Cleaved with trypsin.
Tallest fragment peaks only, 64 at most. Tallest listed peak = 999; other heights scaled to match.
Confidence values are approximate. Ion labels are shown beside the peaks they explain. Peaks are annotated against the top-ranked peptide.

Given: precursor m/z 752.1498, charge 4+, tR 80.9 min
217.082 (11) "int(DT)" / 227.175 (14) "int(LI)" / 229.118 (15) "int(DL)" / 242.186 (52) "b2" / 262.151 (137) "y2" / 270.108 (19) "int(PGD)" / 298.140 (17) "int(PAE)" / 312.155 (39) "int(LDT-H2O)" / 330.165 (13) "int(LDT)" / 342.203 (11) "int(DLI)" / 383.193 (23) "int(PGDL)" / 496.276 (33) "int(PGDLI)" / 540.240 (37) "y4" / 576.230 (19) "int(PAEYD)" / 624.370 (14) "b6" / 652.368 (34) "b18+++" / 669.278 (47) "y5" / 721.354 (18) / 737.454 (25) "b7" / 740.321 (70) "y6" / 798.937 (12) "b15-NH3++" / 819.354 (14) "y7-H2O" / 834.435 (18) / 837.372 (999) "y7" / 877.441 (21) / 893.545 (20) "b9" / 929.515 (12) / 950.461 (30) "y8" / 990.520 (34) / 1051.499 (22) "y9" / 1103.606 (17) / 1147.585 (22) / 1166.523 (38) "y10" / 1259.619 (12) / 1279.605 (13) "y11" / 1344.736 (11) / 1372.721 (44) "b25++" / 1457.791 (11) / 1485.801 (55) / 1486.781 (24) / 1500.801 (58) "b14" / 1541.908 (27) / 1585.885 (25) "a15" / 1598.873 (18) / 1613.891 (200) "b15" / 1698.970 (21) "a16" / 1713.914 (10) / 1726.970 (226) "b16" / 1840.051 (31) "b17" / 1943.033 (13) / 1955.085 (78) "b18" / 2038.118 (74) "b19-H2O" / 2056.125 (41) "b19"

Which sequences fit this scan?
LKPGDLIGVNKDSYLILDTLPAEYDSR, probability 0.99

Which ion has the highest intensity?
Peak at m/z 837.372, assigned y7: the last 7 residues (PAEYDSR), charge 1+.